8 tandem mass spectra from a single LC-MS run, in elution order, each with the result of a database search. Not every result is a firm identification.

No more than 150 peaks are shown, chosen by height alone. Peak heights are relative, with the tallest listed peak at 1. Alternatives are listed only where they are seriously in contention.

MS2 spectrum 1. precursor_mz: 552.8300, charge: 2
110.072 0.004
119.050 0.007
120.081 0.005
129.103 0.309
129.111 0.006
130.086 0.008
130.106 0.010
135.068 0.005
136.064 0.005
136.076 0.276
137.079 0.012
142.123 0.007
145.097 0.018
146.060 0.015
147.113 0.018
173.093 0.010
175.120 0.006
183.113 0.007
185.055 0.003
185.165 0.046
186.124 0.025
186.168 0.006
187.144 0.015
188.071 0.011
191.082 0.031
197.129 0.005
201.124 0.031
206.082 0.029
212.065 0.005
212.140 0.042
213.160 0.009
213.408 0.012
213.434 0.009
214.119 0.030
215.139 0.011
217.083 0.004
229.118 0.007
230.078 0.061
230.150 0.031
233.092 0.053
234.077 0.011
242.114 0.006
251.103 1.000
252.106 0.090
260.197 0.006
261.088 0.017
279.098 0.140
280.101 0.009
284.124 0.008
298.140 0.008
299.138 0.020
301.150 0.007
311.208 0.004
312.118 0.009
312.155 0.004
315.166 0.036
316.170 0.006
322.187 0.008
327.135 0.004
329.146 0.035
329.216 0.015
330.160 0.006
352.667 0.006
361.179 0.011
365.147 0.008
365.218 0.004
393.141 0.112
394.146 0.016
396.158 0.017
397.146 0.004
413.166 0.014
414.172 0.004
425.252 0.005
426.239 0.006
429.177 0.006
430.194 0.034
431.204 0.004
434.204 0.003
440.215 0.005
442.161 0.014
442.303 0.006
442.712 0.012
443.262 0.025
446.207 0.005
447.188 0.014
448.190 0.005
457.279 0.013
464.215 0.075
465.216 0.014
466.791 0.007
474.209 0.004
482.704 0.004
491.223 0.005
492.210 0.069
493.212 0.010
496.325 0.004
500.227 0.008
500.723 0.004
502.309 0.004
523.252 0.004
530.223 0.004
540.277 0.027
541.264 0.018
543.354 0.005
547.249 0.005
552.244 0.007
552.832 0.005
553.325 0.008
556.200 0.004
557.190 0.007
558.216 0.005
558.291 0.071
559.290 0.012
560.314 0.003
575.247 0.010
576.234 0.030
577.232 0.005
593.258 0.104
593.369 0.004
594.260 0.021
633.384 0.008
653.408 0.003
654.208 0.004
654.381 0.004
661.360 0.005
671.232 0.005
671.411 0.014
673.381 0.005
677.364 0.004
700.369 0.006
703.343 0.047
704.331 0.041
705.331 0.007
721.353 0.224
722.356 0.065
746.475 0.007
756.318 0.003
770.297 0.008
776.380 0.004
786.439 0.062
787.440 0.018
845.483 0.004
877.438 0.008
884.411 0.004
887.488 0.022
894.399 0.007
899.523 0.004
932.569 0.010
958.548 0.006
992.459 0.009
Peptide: TASVLHHVIK
Posterior probability: 0.60
Close rivals: n/a
Assigned peaks: 147.113 = y1, 260.197 = y2, 496.325 = y4, 633.384 = y5, 746.475 = y6, 932.569 = y8, 466.791 = y8++, 502.309 = y9++, 173.093 = b2, 958.548 = b9, 129.103 = y1-H2O, 130.086 = y1-NH3, 365.218 = y6-NH3++, 242.114 = b3-H2O, 145.097 = a2, 552.832 = precursor++, 110.072 = immonium H, 130.106 = y1-H2O M+1

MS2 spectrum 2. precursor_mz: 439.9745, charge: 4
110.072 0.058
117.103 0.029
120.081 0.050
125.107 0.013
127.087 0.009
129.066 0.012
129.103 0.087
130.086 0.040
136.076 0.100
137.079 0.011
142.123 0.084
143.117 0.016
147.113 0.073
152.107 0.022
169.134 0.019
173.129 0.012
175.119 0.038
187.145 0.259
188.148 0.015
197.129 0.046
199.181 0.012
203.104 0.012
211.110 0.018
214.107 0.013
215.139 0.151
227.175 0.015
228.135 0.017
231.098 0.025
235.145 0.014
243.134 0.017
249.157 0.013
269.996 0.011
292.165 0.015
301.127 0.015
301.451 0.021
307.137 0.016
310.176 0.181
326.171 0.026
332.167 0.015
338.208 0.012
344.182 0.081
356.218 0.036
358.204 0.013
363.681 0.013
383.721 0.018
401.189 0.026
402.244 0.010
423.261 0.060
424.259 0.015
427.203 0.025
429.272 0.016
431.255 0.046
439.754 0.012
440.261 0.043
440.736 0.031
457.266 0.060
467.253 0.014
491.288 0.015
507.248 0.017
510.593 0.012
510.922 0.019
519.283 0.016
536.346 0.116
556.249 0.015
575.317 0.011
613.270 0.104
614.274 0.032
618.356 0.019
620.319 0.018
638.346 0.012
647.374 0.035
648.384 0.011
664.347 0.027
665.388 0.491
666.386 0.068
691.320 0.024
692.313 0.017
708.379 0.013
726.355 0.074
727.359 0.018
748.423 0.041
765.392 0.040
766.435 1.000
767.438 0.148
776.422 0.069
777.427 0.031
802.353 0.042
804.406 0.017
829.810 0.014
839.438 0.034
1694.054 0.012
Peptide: VQAGYHYVILGEHDR
Posterior probability: 0.90
Close rivals: n/a
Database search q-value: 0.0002
Assigned peaks: 175.119 = y1, 427.203 = y3, 214.107 = y3++, 556.249 = y4, 613.270 = y5, 307.137 = y5++, 726.355 = y6, 363.681 = y6++, 839.438 = y7, 510.593 = y13+++, 228.135 = b2, 211.110 = b2-NH3, 802.353 = b7-NH3, 401.189 = b7-H2O++, 110.072 = immonium H, 136.076 = immonium Y, 137.079 = immonium Y M+1, 614.274 = y5 M+1, 727.359 = y6 M+1
Probably co-isolated: ITELLYK, charge 2, m/z 440.26; its peaks: 147.113 = y1, 215.139 = b2, 310.176 = y2, 344.182 = b3, 423.261 = y3, 457.266 = b4, 536.346 = y4, 665.388 = y5, 766.435 = y6

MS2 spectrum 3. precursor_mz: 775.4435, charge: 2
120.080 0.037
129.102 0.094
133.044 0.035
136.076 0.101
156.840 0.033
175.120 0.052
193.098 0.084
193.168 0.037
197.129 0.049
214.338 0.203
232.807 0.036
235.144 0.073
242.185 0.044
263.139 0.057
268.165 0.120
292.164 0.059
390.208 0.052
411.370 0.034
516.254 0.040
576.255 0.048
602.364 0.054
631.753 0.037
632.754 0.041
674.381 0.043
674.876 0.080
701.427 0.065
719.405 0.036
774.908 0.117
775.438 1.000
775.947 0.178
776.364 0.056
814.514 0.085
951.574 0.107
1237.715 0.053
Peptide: LAQASQHLVVLTGGR
Posterior probability: 0.99
Close rivals: n/a
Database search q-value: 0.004
Assigned peaks: 175.120 = y1, 390.208 = y4, 602.364 = y6, 701.427 = y7, 814.514 = y8, 951.574 = y9, 1237.715 = y12, 674.381 = y13-H2O++, 674.876 = y13-NH3++

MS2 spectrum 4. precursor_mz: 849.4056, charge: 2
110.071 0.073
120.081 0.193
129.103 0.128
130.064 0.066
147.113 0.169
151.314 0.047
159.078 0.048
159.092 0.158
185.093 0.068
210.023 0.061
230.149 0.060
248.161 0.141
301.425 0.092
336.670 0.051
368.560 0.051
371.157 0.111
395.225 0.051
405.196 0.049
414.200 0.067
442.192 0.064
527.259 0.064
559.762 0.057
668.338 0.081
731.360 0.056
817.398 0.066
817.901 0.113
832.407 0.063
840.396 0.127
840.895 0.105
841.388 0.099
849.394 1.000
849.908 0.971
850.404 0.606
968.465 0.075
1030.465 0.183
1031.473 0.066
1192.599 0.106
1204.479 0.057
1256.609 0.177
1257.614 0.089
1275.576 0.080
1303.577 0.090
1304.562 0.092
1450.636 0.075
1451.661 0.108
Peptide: NNNYRPVGDSWFTK
Posterior probability: 0.90
Close rivals: n/a
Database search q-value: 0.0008
Assigned peaks: 147.113 = y1, 248.161 = y2, 395.225 = y3, 668.338 = y5, 840.396 = y7, 1192.599 = y10, 1030.465 = b9, 1303.577 = b11, 1450.636 = b12, 129.103 = y1-H2O, 230.149 = y2-H2O, 1275.576 = a11, 120.081 = immonium F, 159.092 = immonium W, 1031.473 = b9 M+1

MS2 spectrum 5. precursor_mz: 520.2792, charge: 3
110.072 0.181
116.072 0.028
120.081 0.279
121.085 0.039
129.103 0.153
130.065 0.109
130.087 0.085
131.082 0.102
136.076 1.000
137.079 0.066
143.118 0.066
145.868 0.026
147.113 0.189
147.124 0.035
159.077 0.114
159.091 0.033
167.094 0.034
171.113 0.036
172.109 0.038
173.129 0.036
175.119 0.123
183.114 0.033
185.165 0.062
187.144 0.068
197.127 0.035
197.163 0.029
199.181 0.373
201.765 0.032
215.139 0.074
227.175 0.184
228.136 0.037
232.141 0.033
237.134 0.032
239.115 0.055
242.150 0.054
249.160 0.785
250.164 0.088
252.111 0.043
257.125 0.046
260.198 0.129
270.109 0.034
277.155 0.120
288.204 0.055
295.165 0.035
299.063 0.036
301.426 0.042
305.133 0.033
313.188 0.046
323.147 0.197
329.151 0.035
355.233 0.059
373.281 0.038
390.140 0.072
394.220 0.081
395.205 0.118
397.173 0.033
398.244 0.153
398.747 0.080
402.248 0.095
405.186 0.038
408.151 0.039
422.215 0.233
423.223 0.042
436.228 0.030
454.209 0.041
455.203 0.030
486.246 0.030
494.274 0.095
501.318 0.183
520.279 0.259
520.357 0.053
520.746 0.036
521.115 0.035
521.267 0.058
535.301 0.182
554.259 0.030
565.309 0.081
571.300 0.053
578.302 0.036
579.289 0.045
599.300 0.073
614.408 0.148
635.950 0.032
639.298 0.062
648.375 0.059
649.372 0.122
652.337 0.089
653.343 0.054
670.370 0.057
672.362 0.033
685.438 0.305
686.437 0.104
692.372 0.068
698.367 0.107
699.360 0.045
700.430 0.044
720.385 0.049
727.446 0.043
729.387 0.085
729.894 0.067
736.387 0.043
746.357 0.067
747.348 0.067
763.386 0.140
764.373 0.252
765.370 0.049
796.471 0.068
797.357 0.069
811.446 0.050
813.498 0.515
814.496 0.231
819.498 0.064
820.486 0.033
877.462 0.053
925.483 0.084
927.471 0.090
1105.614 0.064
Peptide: TGGTHTGQGLEFILK
Posterior probability: 0.99
Close rivals: n/a
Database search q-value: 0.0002
Assigned peaks: 147.113 = y1, 260.198 = y2, 373.281 = y3, 187.144 = y3++, 819.498 = y7, 1105.614 = y10, 672.362 = y12++, 729.387 = y14++, 159.077 = b2, 454.209 = b5, 797.357 = b9, 129.103 = y1-H2O, 130.087 = y1-NH3, 494.274 = y9-NH3++, 692.372 = y13-NH3++, 720.385 = y14-H2O++, 131.082 = a2, 520.279 = precursor+++, 110.072 = immonium H, 120.081 = immonium F, 121.085 = immonium F M+1, 729.894 = y14++ M+1

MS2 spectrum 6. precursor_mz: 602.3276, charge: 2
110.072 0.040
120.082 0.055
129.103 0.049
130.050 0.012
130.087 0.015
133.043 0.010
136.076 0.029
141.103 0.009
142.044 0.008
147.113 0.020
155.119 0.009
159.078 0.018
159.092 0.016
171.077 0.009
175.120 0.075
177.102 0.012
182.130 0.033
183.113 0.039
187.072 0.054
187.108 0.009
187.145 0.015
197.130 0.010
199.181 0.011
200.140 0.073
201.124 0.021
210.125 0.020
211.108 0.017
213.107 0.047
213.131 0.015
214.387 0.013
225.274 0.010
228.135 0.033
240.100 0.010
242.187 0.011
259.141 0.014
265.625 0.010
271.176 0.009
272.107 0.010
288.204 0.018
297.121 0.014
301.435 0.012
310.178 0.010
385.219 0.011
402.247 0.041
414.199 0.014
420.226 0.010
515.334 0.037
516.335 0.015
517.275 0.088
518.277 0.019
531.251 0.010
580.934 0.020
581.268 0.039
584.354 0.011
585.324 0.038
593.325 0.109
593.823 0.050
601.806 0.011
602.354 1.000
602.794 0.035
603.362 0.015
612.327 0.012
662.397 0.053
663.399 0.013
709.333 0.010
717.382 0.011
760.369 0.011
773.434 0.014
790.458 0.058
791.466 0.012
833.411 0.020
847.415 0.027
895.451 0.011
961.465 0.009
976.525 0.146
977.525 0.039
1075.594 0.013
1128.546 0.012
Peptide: QVGEQFLNIR
Posterior probability: 0.99
Close rivals: n/a
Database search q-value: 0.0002
Assigned peaks: 175.120 = y1, 288.204 = y2, 402.247 = y3, 515.334 = y4, 662.397 = y5, 790.458 = y6, 976.525 = y8, 1075.594 = y9, 228.135 = b2, 414.199 = b4, 271.176 = y2-NH3, 385.219 = y3-NH3, 773.434 = y6-NH3, 210.125 = b2-H2O, 211.108 = b2-NH3, 200.140 = a2, 593.325 = precursor-H2O++, 159.078 = int GE-CO, 187.072 = int GE, 120.082 = immonium F, 516.335 = y4 M+1, 593.823 = precursor-H2O++ M+1, 663.399 = y5 M+1, 791.466 = y6 M+1, 977.525 = y8 M+1

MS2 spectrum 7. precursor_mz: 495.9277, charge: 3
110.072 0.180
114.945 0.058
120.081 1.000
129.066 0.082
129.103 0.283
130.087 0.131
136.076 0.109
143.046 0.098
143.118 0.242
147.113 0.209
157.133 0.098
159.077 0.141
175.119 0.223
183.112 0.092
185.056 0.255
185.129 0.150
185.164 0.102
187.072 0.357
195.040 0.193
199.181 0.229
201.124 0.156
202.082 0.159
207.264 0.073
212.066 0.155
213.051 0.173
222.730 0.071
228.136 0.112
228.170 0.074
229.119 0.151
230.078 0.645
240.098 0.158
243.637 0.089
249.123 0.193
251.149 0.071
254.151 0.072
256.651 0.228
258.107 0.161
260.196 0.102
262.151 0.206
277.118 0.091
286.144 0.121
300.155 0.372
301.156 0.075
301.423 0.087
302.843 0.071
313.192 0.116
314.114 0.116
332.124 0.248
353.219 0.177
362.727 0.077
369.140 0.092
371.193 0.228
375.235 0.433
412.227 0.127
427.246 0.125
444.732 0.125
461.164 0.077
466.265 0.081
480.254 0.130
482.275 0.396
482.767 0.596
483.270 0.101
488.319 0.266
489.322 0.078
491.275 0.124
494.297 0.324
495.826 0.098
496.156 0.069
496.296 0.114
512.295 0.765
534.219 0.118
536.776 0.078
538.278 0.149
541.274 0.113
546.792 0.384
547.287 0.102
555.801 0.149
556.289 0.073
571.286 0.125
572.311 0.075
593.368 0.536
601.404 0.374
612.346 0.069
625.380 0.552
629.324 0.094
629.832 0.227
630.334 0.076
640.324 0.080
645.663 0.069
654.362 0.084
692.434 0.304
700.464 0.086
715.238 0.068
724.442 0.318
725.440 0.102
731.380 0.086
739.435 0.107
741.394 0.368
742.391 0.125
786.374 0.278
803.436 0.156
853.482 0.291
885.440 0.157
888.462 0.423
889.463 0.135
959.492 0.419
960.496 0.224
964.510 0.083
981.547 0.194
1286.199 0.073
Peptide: GGIDALAFSLEHQK
Posterior probability: 0.99
Close rivals: n/a
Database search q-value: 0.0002
Assigned peaks: 147.113 = y1, 412.227 = y3, 541.274 = y4, 654.362 = y5, 741.394 = y6, 371.193 = y6++, 888.462 = y7, 444.732 = y7++, 959.492 = y8, 480.254 = y8++, 572.311 = y10++, 629.832 = y11++, 228.136 = b3, 129.103 = y1-H2O, 130.087 = y1-NH3, 300.155 = int IDA, 110.072 = immonium H, 120.081 = immonium F, 301.156 = int IDA M+1, 630.334 = y11++ M+1, 742.391 = y6 M+1, 889.463 = y7 M+1, 960.496 = y8 M+1

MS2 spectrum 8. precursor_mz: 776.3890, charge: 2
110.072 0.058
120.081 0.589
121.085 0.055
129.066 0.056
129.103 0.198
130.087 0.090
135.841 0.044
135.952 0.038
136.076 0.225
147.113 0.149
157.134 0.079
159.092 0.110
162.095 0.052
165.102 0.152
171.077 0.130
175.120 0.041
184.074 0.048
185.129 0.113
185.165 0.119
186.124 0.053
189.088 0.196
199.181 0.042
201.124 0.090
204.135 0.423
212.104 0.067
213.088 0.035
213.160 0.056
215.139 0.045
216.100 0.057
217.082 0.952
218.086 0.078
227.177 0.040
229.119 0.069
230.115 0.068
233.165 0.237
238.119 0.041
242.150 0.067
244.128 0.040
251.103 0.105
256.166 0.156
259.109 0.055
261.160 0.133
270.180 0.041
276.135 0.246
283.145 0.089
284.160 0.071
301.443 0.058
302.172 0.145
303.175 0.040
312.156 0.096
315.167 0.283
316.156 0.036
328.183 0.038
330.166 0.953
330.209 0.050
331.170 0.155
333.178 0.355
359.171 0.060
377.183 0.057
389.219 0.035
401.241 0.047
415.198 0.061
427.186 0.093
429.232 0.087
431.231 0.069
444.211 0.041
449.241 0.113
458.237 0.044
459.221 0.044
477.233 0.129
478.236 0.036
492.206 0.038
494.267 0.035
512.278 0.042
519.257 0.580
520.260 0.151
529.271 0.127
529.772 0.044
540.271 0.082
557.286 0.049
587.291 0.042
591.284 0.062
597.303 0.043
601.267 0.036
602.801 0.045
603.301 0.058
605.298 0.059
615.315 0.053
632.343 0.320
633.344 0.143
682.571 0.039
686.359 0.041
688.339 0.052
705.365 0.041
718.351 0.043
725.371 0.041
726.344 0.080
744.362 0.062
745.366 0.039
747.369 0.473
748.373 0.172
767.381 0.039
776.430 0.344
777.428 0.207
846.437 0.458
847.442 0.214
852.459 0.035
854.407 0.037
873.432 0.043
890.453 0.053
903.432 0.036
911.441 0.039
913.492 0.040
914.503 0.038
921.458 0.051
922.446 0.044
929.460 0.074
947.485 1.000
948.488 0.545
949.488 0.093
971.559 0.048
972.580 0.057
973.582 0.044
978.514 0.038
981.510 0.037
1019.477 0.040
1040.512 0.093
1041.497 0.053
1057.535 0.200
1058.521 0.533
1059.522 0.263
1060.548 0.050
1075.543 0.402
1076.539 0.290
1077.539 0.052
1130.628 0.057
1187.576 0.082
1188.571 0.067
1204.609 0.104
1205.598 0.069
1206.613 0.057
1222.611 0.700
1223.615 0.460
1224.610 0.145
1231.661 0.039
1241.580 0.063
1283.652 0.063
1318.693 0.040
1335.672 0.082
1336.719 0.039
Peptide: TDIFQTVDLWEGK
Posterior probability: 0.99
Close rivals: n/a
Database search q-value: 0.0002
Assigned peaks: 147.113 = y1, 204.135 = y2, 333.178 = y3, 519.257 = y4, 632.343 = y5, 747.369 = y6, 846.437 = y7, 947.485 = y8, 1075.543 = y9, 1222.611 = y10, 217.082 = b2, 330.166 = b3, 477.233 = b4, 605.298 = b5, 129.103 = y1-H2O, 130.087 = y1-NH3, 186.124 = y2-H2O, 315.167 = y3-H2O, 615.315 = y5-NH3, 1057.535 = y9-H2O, 1058.521 = y9-NH3, 529.271 = y9-H2O++, 1204.609 = y10-H2O, 602.801 = y10-H2O++, 603.301 = y10-NH3++, 312.156 = b3-H2O, 459.221 = b4-H2O, 189.088 = a2, 302.172 = a3, 449.241 = a4, 767.381 = precursor-H2O++, 201.124 = int TV, 212.104 = int QT-H2O, 229.119 = int DI, 230.115 = int QT, 233.165 = int IF-CO, 261.160 = int IF, 276.135 = int FQ, 359.171 = int FQT-H2O, 377.183 = int FQT, 389.219 = int IFQ, 415.198 = int DLW, 429.232 = int TVDL, 444.211 = int QTVD, 120.081 = immonium F, 159.092 = immonium W, 121.085 = immonium F M+1, 218.086 = b2 M+1, 303.175 = a3 M+1, 331.170 = b3 M+1, 478.236 = b4 M+1, 520.260 = y4 M+1, 529.772 = y9-H2O++ M+1, 633.344 = y5 M+1, 748.373 = y6 M+1, 847.442 = y7 M+1, 948.488 = y8 M+1, 949.488 = y8 M+2, 1059.522 = y9-NH3 M+1, 1076.539 = y9 M+1, 1077.539 = y9 M+2, 1223.615 = y10 M+1, 1224.610 = y10 M+2

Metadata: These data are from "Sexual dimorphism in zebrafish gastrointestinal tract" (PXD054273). Species sampled: Danio rerio. Sample conditions: material: gastrointestinal tract. The enzyme used for digestion was trypsin. Fragmentation was carried out by HCD, with Q Exactive HF as the instrument.